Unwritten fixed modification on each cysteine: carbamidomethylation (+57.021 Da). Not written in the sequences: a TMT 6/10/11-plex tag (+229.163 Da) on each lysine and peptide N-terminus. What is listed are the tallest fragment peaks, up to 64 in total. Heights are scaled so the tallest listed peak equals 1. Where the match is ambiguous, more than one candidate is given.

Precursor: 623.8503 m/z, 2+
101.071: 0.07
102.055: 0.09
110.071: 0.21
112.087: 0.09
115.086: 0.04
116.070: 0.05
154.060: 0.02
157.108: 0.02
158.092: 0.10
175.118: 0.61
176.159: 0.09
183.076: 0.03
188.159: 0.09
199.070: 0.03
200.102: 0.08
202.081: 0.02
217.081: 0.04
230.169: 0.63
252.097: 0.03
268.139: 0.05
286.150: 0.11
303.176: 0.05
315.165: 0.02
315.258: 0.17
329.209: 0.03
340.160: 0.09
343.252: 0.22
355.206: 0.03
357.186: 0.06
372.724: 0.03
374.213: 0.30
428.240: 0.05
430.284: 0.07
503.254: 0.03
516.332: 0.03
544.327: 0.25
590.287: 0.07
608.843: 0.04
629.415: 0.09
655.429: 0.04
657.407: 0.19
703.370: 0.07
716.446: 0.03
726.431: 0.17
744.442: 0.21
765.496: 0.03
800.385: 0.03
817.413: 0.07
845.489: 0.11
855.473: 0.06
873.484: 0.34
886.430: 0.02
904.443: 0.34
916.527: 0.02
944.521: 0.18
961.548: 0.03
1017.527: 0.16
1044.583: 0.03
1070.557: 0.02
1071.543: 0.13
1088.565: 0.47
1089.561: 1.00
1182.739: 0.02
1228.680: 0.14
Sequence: LSNLSEAQR (prob. 60%); LSNISEAQR (prob. 35%)
Measured neutral mass: 1245.686 Da
Identified fragments (top candidate):
* 101.071 = imm Q
* 102.055 = imm E
* 112.087 = imm R-NH3
* 157.108 = y1-H2O
* 158.092 = y1-NH3
* 175.118 = y1
* 199.070 = int SE-H2O
* 200.102 = int AQ
* 202.081 = int SN
* 217.081 = int SE
* 230.169 = whole tag
* 286.150 = y2-NH3
* 303.176 = y2
* 315.165 = int SNL
* 315.258 = a1
* 343.252 = b1
* 357.186 = y3-NH3
* 374.213 = y3
* 430.284 = b2
* 503.254 = y4
* 516.332 = a3
* 544.327 = b3
* 590.287 = y5
* 629.415 = a4
* 657.407 = b4
* 703.370 = y6
* 716.446 = a5
* 726.431 = b5-H2O
* 744.442 = b5
* 800.385 = y7-NH3
* 817.413 = y7
* 845.489 = a6
* 855.473 = b6-H2O
* 873.484 = b6
* 886.430 = y8-H2O
* 904.443 = y8
* 916.527 = a7
* 944.521 = b7

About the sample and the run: The sample analysed here came from Nematostella vectensis. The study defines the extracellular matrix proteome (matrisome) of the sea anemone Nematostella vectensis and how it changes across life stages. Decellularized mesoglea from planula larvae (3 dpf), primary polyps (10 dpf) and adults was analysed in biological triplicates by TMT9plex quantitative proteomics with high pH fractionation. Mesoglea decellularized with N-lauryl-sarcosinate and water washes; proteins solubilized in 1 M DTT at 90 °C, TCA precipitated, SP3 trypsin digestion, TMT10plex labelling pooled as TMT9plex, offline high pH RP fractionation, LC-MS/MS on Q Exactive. The protein sample was treated with trypsin for digestion. The mass spectrometer was Q Exactive.